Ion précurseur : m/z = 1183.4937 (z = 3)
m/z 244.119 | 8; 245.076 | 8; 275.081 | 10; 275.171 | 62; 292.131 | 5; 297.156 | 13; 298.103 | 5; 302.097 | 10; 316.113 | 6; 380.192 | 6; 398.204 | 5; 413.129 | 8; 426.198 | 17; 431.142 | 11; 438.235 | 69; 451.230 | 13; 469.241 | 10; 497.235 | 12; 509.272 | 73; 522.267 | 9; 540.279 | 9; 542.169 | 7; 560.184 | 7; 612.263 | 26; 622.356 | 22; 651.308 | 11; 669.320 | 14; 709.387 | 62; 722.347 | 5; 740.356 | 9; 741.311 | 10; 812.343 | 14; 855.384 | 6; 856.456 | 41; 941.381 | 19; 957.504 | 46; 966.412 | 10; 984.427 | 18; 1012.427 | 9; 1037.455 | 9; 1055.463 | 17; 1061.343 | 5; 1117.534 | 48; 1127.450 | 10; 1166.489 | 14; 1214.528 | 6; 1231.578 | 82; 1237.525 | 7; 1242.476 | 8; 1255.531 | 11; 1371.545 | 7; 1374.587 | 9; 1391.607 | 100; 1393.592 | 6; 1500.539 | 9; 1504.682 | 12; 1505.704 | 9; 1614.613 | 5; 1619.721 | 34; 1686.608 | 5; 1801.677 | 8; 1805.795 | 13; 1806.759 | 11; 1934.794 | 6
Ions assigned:
275.17	y3
438.24	y4
509.27	y5
622.36	y6
709.39	y7
856.46	y8
957.50	y9
1117.53	y10
1231.58	y11
1391.61	y12
1504.68	y13
1619.72	y14
1805.80	y16
398.20	b5
469.24	b6
540.28	b7
669.32	b8
740.36	b9
855.38	b10
984.43	b11
1055.46	b12
1374.59	y12-NH3
380.19	b5-H2O
451.23	b6-H2O
522.27	b7-H2O
651.31	b8-H2O
722.35	b9-H2O
966.41	b11-H2O
1037.46	b12-H2O
1166.49	b13-H2O
1237.53	b14-H2O
245.08	int(DE)
275.08	int(C[+57.0215]N)
292.13	int(AYG)
297.16	int(PGAA)
298.10	int(EAD-H2O)
302.10	int(ADD)
316.11	int(EAD)
426.20	int(PGAAE)
431.14	int(EADD)
497.24	int(PGAAEA)
Putative peptide: AATPGAAEADEAEADDEEGEDLC[+57.0215]NC[+57.0215]TFSLAYGAK
Est. probability: 99%
Formula: C145H218N38O62S2
Error: +2.2 ppm
Matched intensity: 81%
Bonds covered: 21 of 33
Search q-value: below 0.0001
Source protein: Elongation factor 3 (SMACR_03040, A0A8S8ZNZ7)
Position in protein: 417-450
Order not shown by the fragments: A1-G5, E13-E18, G19-E20, G32-K34

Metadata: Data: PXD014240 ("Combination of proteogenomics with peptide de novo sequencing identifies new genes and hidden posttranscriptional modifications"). Sample species: Sordaria macrospora. Sample conditions: strain: R19027 (wild type); genotype: wild type; genome: PRJNA391581; material: mycelium; time: 7 days; medium: BMM liquid medium; method: trypsin digestion, pH 8. Proteins were proteolysed with trypsin.